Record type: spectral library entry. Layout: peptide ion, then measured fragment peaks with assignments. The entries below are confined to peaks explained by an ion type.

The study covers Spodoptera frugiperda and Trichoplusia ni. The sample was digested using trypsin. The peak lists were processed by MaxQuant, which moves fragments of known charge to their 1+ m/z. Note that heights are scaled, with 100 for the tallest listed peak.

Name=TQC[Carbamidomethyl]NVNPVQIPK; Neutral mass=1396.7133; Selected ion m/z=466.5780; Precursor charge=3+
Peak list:
> 129.103 56 = y1-H2O
> 130.087 31 = y1-NH3
> 147.113 75 = y1
> 213.087 65 = b2-NH3
> 230.113 28 = b2
> 244.166 48 = y2
> 485.310 15 = y4
> 504.186 27 = b4
> 603.256 21 = b5
> 681.430 100 = y6
Chance of being right: 99%

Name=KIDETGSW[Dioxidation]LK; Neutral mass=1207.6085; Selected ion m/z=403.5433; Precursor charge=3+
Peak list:
> 129.103 52 = y1-H2O
> 130.087 10 = y1-NH3
> 147.113 34 = y1
> 214.191 8 = a2
> 242.187 8 = b2
> 260.198 25 = y2
> 306.108 30 = SW[Dioxidation] internal
> 340.188 9 = b3-NH3
> 345.120 38 = GSW[Dioxidation]-H2O internal
> 357.214 36 = b3
> 363.132 30 = GSW[Dioxidation] internal
> 458.262 21 = a4
> 461.241 29 = y3-NH3
> 478.268 9 = y3
> 486.257 30 = b4
> 565.301 32 = y4
> 604.309 19 = y5-H2O
> 622.321 100 = y5
Chance of being right: 90%

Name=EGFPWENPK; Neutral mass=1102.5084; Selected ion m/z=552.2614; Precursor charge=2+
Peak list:
> 120.081 19 = imm F
> 169.061 3 = b2-H2O
> 187.072 8 = b2
> 226.155 1 = y2-H2O
> 244.166 5 = y2
> 256.145 3 = PW-CO internal
> 284.140 4 = PW internal
> 316.129 1 = b3-H2O
> 334.140 1 = b3
> 341.182 1 = y3-NH3
> 358.209 6 = y3
> 413.185 4 = b4-H2O
> 469.238 2 = y4-H2O
> 487.251 9 = y4
> 527.226 7 = PWEN internal
> 673.331 19 = y5
> 753.361 2 = y6-NH3
> 770.384 100 = y6
> 917.454 4 = y7
> 974.475 1 = y8
Chance of being right: 99%

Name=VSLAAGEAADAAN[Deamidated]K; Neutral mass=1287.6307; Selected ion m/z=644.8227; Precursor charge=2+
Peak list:
> 147.113 3 = y1
> 157.133 4 = LA-CO internal
> 159.112 10 = a2
> 173.127 4 = SL-CO internal
> 185.127 14 = LA internal
> 187.108 20 = b2
> 201.123 10 = SL internal
> 258.108 4 = AGE internal
> 262.139 24 = y2
> 272.162 20 = SLA internal
> 282.181 56 = b3-H2O
> 300.191 13 = b3
> 329.144 13 = AAGE internal
> 333.177 19 = y3
> 343.196 9 = SLAA internal
> 371.230 6 = b4
> 404.215 17 = y4
> 519.237 16 = y5
> 590.276 20 = y6
> 661.318 26 = y7
> 790.351 10 = y8
> 847.378 100 = y9
> 918.417 100 = y10
> 989.455 77 = y11
> 1102.527 14 = y12
> 1189.566 14 = y13
Chance of being right: 99%

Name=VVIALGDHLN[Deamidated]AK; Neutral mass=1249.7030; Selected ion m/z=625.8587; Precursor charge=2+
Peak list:
> 129.102 7 = y1-H2O
> 147.113 9 = y1
> 157.133 8 = IA-CO internal
> 171.150 49 = a2
> 185.128 10 = IA internal
> 185.166 11 = VI-CO internal
> 199.144 55 = b2
> 213.159 6 = VI internal
> 218.150 17 = y2
> 284.196 9 = VIA internal
> 312.228 21 = b3
> 333.176 3 = y3
> 355.269 5 = a4
> 383.266 17 = b4
> 423.200 5 = LGDH internal
> 470.250 10 = y9++
> 583.322 19 = y5
> 698.348 3 = y6
> 755.368 57 = y7
> 868.452 67 = y8
> 921.477 6 = y9-H2O
> 939.490 90 = y9
> 1033.564 16 = b10
> 1052.575 100 = y10
Chance of being right: 99%

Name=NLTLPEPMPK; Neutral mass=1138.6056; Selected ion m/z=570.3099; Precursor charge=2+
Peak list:
> 187.144 3 = LT-CO internal
> 200.140 57 = a2
> 211.107 3 = b2-NH3
> 215.139 3 = LT internal
> 226.155 3 = y2-H2O
> 227.102 6 = PE internal
> 228.134 25 = b2
> 229.101 3 = PM internal
> 244.166 25 = y2
> 311.172 32 = b3-H2O
> 324.157 5 = PEP internal
> 329.183 10 = b3
> 375.207 1 = y3
> 424.254 6 = b4-H2O
> 455.197 13 = PEPM internal
> 472.259 43 = y4
> 561.306 2 = precursor-H2O++
> 583.294 3 = y5-H2O
> 698.355 100 = y6
> 811.439 28 = y7
> 912.488 72 = y8
Chance of being right: 99%